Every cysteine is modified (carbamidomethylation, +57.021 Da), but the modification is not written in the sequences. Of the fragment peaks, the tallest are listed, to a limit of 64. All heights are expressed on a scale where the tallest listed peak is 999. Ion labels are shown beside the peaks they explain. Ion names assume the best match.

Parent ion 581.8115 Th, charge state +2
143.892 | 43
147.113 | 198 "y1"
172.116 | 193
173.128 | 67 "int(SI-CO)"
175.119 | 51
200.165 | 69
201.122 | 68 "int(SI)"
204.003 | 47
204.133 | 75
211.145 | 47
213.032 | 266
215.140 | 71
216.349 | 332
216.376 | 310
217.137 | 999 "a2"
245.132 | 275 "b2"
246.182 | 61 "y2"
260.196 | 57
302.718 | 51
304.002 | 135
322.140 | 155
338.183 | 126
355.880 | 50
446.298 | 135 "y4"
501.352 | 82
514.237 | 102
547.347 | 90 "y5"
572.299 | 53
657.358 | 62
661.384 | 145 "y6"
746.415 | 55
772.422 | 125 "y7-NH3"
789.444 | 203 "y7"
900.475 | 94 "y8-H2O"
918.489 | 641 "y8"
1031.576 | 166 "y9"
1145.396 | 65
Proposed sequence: MLEQNTSIVK [confident, 99%]
PTMs: none; Molecular formula: C49H87N13O17S; Calculated mass: 1161.6064 Da; Error: +1.8 ppm; Matched intensity: 57%; Cleavages seen: 8 of 9; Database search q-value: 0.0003; Order taken from the database: S7-I8

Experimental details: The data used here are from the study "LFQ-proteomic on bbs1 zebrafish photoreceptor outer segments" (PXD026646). Organism of origin: Danio rerio. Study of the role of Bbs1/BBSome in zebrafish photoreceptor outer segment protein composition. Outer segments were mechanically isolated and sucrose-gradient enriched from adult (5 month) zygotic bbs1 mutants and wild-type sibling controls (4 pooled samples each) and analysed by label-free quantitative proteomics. Sample details: material: photoreceptor outer segments (retina); genotype: bbs1 knockout; time: adult, 5 months; extract: sucrose gradient enriched outer segments. Protein digestion was performed with trypsin. Measured on Q Exactive HF (HCD).